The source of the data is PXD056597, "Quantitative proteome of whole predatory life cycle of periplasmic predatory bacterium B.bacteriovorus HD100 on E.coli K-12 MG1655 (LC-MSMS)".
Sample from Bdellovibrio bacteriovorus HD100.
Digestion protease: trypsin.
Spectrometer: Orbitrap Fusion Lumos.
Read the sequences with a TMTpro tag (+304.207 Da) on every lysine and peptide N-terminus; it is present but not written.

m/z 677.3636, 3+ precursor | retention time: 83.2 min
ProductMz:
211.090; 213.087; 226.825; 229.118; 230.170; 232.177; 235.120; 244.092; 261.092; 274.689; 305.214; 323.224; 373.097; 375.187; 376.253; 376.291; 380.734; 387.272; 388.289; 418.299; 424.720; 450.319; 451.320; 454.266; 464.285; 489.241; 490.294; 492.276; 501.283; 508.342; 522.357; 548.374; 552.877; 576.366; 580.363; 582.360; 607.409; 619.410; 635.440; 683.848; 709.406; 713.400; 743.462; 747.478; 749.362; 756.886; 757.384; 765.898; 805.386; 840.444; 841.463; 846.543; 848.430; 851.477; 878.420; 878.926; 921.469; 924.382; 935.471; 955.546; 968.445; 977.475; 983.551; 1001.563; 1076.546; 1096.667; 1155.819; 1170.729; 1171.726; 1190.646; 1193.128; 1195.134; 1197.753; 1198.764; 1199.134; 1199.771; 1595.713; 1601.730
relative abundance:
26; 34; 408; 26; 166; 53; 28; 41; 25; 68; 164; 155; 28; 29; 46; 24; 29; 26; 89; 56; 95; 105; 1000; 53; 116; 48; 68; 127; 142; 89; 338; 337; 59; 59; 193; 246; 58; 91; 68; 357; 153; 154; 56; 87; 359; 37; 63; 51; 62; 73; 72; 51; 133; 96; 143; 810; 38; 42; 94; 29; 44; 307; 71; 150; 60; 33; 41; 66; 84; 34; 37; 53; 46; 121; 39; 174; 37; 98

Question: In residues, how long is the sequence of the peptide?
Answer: It has 12 residues.

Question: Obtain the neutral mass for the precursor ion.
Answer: Multiplying (m/z − 1.00728) by 3 gives a neutral mass of 2029.069 Da.

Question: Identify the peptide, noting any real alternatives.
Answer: ADEEVEVLQMMK
Probability correct: 99%
Could also be: -

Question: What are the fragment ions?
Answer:
305.214 → cleaved tag
376.253 → b1+
451.320 → y1+
582.360 → y2+
713.400 → y3+
749.362 → b4+
841.463 → y4+
848.430 → b5+
977.475 → b6+
1076.546 → b7+

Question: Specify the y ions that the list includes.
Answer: y1, y2, y3 and y4.

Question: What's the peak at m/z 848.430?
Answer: m/z 848.430: b5+, the first 5 residues (ADEEV), charge 1+.

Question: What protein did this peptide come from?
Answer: Isoleucine--tRNA ligase (ileS, Q6MKX0), residues 278 to 289.